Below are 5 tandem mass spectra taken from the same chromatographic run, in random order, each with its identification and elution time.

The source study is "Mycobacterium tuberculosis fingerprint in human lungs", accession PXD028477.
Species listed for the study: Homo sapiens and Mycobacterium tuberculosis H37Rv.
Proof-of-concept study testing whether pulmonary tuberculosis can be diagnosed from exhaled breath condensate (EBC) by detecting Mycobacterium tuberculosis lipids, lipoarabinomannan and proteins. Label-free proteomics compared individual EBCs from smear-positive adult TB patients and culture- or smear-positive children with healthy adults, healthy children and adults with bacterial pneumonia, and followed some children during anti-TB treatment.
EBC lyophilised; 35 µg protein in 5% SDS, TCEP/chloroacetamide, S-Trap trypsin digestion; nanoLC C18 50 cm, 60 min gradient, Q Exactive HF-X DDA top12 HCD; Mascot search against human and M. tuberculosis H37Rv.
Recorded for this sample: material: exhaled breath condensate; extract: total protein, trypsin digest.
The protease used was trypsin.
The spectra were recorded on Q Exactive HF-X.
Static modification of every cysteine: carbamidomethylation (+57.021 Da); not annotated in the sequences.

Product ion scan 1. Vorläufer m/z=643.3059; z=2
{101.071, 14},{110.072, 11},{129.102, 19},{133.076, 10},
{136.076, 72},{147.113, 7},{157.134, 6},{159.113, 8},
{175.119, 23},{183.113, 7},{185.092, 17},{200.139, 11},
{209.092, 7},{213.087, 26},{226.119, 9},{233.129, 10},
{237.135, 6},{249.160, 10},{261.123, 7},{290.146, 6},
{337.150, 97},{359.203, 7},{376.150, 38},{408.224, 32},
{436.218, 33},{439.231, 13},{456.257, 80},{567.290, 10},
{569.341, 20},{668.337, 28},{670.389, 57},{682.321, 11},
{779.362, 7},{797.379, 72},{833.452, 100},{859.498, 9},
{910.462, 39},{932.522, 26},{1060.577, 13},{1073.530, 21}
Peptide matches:
1. DPYIETSAYAR (99%)
Fragment annotation: 175.119 y1, 567.290 y5, 668.337 y6, 797.379 y7, 910.462 y8, 1073.530 y9, 213.087 b2, 376.150 b3, 779.362 y7-H2O, 185.092 a2, 136.076 Imm-Y
Probable co-eluting peptide: EPQVYTLPPSR, 2+, precursor 643.84. Ions: 359.203 y3, 456.257 y4, 569.341 y5, 670.389 y6, 833.452 y7, 932.522 y8, 1060.577 y9
RT: 32.3 min

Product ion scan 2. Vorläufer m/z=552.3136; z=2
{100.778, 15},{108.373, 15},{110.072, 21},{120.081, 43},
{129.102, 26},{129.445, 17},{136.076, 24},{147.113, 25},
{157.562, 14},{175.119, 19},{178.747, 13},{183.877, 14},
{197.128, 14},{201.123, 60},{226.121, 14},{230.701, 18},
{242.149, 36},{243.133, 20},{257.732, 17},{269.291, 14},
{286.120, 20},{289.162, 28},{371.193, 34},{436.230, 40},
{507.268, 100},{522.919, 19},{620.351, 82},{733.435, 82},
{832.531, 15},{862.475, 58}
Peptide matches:
1. AGLELLAFGGR (90%)
2. AGIELLAFGGR (5%)
Fragment annotation, taking the likeliest candidate: 175.119 y1, 289.162 y3, 436.230 y4, 507.268 y5, 620.351 y6, 733.435 y7, 862.475 y8, 242.149 b3, 371.193 b4, 243.133 LE internal, 120.081 Imm-F
RT: 60.2 min

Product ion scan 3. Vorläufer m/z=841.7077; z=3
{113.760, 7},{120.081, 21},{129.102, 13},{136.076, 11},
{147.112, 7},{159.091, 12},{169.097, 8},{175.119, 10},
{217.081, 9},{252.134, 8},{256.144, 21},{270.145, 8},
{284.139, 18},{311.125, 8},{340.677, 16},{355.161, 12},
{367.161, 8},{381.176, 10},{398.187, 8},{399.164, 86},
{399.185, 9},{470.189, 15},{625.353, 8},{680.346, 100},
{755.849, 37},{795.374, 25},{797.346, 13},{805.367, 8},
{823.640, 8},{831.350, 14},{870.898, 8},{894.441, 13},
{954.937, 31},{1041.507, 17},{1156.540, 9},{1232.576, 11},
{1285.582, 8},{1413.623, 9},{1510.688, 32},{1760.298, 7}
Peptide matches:
1. TDPWDPATEPGAEDFVDPAAHER (99%)
Fragment annotation: 175.119 y1, 680.346 y6, 340.677 y6 2+, 795.374 y7, 398.187 y7 2+, 894.441 y8, 1041.507 y9, 1156.540 y10, 1285.582 y11, 1413.623 y13, 1510.688 y14, 755.849 y14 2+, 870.898 y16 2+, 954.937 y18 2+, 217.081 b2, 169.097 PA internal, 252.134 PAT-H2O internal, 256.144 PW-CO internal, 270.145 PAT internal, 284.139 PW internal, 355.161 EPGA internal, 399.164 DPW internal, 399.185 PATE internal, 470.189 PGAED internal, 120.081 Imm-F, 159.091 Imm-W
RT: 52.1 min

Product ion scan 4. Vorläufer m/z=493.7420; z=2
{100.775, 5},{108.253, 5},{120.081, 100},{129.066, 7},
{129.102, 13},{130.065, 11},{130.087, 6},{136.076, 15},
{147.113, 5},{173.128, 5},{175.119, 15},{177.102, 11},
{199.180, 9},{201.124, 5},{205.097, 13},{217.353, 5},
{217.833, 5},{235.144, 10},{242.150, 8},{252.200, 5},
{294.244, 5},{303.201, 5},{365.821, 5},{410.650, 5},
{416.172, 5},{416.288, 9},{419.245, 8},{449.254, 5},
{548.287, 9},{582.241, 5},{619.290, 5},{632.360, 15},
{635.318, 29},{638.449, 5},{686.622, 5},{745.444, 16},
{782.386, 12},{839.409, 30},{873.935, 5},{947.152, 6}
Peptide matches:
1. FGFSEIMR (99%)
Fragment annotation: 175.119 y1, 419.245 y3, 548.287 y4, 635.318 y5, 782.386 y6, 839.409 y7, 205.097 b2, 177.102 a2, 120.081 Imm-F
RT: 51.0 min

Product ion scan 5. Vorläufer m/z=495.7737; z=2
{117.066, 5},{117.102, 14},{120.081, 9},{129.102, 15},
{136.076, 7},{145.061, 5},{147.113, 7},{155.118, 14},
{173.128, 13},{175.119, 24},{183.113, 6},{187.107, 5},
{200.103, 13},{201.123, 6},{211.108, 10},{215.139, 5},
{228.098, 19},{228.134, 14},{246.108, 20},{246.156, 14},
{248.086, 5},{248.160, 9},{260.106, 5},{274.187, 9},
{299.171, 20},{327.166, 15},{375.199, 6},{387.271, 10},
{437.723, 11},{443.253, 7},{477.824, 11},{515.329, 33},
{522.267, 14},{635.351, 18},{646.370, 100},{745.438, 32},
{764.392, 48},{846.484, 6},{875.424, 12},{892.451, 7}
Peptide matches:
1. SGTVMQIVR (99%)
Fragment annotation: 175.119 y1, 274.187 y2, 387.271 y3, 515.329 y4, 646.370 y5, 745.438 y6, 846.484 y7, 145.061 b2, 246.108 b3, 443.253 y8-H2O 2+, 228.098 b3-H2O, 327.166 b4-H2O, 117.066 a2, 173.128 TV-CO internal, 183.113 TV-H2O internal, 201.123 TV internal, 260.106 MQ internal
Probable co-eluting peptide: VQELFEAR, 2+, precursor 496.26. Ions: 228.134 b2, 246.156 y2, 375.199 y3, 522.267 y4, 635.351 y5, 764.392 y6, 892.451 y7
RT: 31.1 min